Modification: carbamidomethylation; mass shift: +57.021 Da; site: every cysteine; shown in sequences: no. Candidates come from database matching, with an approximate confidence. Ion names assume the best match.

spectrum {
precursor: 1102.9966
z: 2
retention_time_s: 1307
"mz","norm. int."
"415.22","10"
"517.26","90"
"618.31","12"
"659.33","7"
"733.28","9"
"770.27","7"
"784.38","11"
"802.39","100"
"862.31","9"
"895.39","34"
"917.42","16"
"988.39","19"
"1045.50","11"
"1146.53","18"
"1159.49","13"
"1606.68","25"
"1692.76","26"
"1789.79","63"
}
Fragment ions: 517.26 is y5, 618.31 is y6 +T, 802.39 is y8 +PS, 917.42 is y9 +D, 1146.53 is y11 +TQ, 1789.79 is y17, 895.39 is y17++, 415.22 is b4, 784.38 is y8-H2O
Top hit: VSIDPSSENETQDPSTPGESK at M+1
Match probability: 90%
PTMs: none
Molecular formula: C89H142N24O41
Intensity explained: 73%
Cleavages seen: 6 of 20

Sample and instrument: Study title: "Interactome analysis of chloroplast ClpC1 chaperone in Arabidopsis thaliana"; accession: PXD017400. Sampled organism(s): Arabidopsis thaliana. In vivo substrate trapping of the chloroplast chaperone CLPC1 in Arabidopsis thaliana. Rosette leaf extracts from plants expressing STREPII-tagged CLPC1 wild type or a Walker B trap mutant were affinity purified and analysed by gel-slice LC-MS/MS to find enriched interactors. The sample: material: rosette leaf, StrepTactin affinity eluate. The peptides come from proteins digested with trypsin. MS instrument: Q Exactive.